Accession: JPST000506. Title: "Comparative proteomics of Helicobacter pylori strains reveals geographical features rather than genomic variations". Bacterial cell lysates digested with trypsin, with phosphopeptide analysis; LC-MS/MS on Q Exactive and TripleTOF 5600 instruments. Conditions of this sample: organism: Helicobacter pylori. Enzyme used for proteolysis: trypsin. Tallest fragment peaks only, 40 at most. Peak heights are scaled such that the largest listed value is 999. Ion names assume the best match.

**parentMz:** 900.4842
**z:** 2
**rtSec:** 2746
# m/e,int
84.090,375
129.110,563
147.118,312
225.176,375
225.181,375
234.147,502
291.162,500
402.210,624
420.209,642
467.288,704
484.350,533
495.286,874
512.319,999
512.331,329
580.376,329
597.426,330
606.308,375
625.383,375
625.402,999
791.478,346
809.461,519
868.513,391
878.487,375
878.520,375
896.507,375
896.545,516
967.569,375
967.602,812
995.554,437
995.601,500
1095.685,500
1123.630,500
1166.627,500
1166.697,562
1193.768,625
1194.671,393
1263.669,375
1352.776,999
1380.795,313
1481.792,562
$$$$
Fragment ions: 147.118 (y1+ +K); 234.147 (y2+ +S); 291.162 (y3+ +G); 420.209 (y4+ +E); 606.308 (y6+ +SV); 512.319 (b4+); 625.402 (b5+ +I); 809.461 (b7+ +PS); 896.507 (b8+ +S); 995.601 (b9+ +V); 1123.630 (b10+ +Q); 1194.671 (b11+ +A); 1380.795 (b13+ +SV); 402.210 (y4-H2O+); 495.286 (b4-NH3+); 791.478 (b7-H2O+); 878.520 (b8-H2O+); 1263.669 (b12-H2O+); 129.110 (a1+); 868.513 (a8+); 967.602 (a9+); 1166.697 (a11+); 1352.776 (a13+)
Suggested sequence: RIIEIPSSVQASVEGSK
Certainty: secure, 99%
Next best: none in contention
Mods: none; Formula: C77H134N22O27; Mass error: -13.9 ppm; Share of listed intensity explained: 63%; Bond coverage: 11 of 16; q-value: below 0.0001; Protein match: Large ribosomal subunit protein uL6 (rplF, P56034); Location: 7-23; Species: Helicobacter pylori; Observed mass: 1798.954 Da; Stretches of unproven order: R1-E4, P6-S7, S12-V13